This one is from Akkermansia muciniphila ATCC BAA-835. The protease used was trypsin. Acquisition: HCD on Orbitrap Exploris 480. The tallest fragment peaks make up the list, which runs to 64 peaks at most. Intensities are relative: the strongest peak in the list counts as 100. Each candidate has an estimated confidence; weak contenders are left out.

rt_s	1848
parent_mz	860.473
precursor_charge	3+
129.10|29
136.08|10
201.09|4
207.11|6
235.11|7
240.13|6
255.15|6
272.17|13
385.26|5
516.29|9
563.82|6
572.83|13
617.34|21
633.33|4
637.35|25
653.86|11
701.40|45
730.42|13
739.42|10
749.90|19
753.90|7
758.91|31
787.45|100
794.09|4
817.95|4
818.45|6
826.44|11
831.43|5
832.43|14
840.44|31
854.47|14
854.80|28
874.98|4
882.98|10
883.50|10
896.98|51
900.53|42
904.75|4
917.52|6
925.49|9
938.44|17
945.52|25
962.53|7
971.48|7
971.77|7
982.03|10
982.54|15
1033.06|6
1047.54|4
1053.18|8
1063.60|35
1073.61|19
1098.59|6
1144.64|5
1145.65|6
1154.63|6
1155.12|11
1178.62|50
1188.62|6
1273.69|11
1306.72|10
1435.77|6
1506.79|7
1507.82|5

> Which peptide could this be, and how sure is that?
1. YAELRAQLKAEKDYIGLTMLPR	99%

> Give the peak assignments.
y2 +PR = 272.17 | y3 +L = 385.26 | y4 +M = 516.29 | y5 +T = 617.34 | y6 +L = 730.42 | y7 +G = 787.45 | y8 +I = 900.53 | y9 +Y = 1063.60 | y10 +D = 1178.62 | y11 +K = 1306.72 | y11(2+) = 653.86 | y12 +E = 1435.77 | y13 +A = 1506.79 | y13(2+) = 753.90 | y14(2+) +K = 817.95 | b2 +YA = 235.11 | b5 +ELR = 633.33 | b7 +AQ = 832.43 | b8 +L = 945.52 | b9 +K = 1073.61 | b10 +A = 1144.64 | b10(2+) = 572.83 | b11 +E = 1273.69 | b11(2+) = 637.35 | b12(2+) +K = 701.40 | b13(2+) +D = 758.91 | b14(2+) +Y = 840.44 | b15(2+) +I = 896.98 | b16(2+) +G = 925.49 | b17(2+) +L = 982.03 | y2-17 = 255.15 | b10-18(2+) = 563.82 | b13-18(2+) = 749.90 | b14-18(2+) = 831.43 | a2 = 207.11 | a8 = 917.52 | precursor-18(3+) = 854.47 | precursor-17(3+) = 854.80 | int. AE = 201.09 | Imm-Y = 136.08 | y14(2+) iso1 = 818.45 | b17(2+) iso1 = 982.54 | b10 iso1 = 1145.65

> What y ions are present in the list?
y2, y3, y4, y5, y6, y7, y8, y9, y10, y11, y12, y13 and y14.

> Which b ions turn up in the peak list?
b2, b5, b7, b8, b9, b10, b11, b12, b13, b14, b15, b16 and b17.